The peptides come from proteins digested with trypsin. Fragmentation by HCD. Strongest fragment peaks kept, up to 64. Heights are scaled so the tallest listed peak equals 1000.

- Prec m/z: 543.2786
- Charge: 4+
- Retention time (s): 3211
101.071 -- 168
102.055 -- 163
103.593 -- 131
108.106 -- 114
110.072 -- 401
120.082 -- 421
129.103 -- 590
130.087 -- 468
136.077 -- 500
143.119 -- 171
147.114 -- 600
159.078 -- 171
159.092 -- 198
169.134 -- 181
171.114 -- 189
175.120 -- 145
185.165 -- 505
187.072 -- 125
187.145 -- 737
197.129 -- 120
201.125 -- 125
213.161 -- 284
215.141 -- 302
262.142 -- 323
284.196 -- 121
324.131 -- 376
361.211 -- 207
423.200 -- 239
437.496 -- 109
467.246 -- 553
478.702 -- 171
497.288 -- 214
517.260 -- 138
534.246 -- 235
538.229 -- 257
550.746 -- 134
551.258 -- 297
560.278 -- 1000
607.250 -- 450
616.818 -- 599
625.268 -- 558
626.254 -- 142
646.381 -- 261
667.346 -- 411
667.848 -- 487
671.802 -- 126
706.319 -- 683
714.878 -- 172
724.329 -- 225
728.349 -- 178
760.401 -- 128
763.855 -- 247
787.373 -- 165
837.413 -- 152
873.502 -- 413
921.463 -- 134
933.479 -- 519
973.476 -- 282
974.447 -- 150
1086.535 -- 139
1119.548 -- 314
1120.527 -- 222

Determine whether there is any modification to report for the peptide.
The answer is no.

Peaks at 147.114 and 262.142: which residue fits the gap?
The residue mass of aspartate (D) is 115.027, which matches the gap of 115.028.

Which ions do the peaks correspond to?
{"560.278": "y10(2+)", "187.145": "int LT-CO", "706.319": "b7-H2O", "147.114": "y1", "616.818": "y11(2+)", "129.103": "y1-H2O", "625.268": "b6", "467.246": "y8(2+)", "933.479": "y8", "185.165": "int VL-CO", "667.848": "y12(2+) iso1", "130.087": "y1-NH3", "607.250": "b6-H2O", "120.082": "Imm-F", "667.346": "y12(2+)", "110.072": "Imm-H", "324.131": "b3", "262.142": "y2", "1119.548": "y10", "215.141": "int LT", "213.161": "int VL", "538.229": "b5", "423.200": "b4", "724.329": "b7", "361.211": "y3", "171.114": "int LG", "714.878": "y13-H2O(2+)", "159.078": "a2", "143.119": "int LG-CO", "102.055": "Imm-E", "837.413": "b8", "187.072": "b2", "197.129": "int LT-H2O"}

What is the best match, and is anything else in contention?
1. DAHVDSVLTLGEPFRGDVDK	0.99

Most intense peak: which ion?
m/z 560.278 is identified as y10(2+), representing the last 10 residues (GEPFRGDVDK), charge 2+.

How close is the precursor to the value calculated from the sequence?
The calculated m/z equals 543.2748; accordingly, the error equals +6.9 ppm.

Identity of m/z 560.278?
m/z 560.278 corresponds to y10(2+), i.e. the last 10 residues (GEPFRGDVDK), charge 2+.